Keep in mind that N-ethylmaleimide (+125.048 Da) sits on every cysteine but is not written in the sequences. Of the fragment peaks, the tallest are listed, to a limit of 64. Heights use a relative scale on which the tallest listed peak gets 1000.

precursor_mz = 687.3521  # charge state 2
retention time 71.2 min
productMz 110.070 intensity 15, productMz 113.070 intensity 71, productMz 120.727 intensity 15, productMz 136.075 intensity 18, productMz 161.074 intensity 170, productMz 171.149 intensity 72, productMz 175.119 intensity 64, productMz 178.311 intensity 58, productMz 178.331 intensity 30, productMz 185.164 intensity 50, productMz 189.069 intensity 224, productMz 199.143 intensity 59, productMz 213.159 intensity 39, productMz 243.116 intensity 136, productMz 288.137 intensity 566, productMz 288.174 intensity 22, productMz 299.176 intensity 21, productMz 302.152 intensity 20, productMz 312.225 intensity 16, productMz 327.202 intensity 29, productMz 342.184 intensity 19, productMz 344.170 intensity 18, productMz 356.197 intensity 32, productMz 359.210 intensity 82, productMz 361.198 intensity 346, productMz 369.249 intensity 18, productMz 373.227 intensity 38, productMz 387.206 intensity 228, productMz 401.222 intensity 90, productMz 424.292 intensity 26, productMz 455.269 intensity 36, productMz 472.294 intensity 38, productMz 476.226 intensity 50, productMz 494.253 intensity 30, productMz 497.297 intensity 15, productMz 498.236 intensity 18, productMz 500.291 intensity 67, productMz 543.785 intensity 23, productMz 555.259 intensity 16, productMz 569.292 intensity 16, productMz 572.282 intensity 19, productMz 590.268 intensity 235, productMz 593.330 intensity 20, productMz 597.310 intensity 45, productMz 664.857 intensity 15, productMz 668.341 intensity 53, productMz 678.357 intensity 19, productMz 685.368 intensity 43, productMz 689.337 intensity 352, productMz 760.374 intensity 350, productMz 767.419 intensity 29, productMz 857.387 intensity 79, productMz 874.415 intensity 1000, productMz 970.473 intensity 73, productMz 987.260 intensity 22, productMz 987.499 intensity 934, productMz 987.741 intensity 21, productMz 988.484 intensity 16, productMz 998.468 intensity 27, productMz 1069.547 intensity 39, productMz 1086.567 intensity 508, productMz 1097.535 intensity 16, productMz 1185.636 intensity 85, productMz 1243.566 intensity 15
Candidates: {"GMVVLNAVNDWR": "99%"}
Mods: none
Molecular formula: C60H96N18O17S
Mass error: -1.8 ppm
Intensity explained: 86%
Bond coverage: 10 of 11
Source protein: GAF domain-containing protein (FGENESH: predicted gene_2.570, A0A0K3CAH2)
Protein positions: 332-343
Protein's organism: Rhodotorula toruloides
Explained peaks:
161.074 a2
171.149 internal-VV-28
175.119 y1
185.164 internal-VL-28
189.069 b2
199.143 internal-VV
213.159 internal-VL
288.137 b3
327.202 internal-VLN
344.170 y2-17
359.210 a4
361.198 y2
387.206 b4
472.294 a5
476.226 y3
494.253 y8^2
500.291 b5
543.785 y9^2
590.268 y4
597.310 b6-17
668.341 b7-17
685.368 b7
689.337 y5
760.374 y6
857.387 y7-17
874.415 y7
970.473 y8-17
987.499 y8
1069.547 y9-17
1086.567 y9
1185.636 y10

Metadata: Species in the dataset: Yarrowia lipolytica and Rhodotorula toruloides. Protein cleavage by trypsin. Fragmentation type: HCD.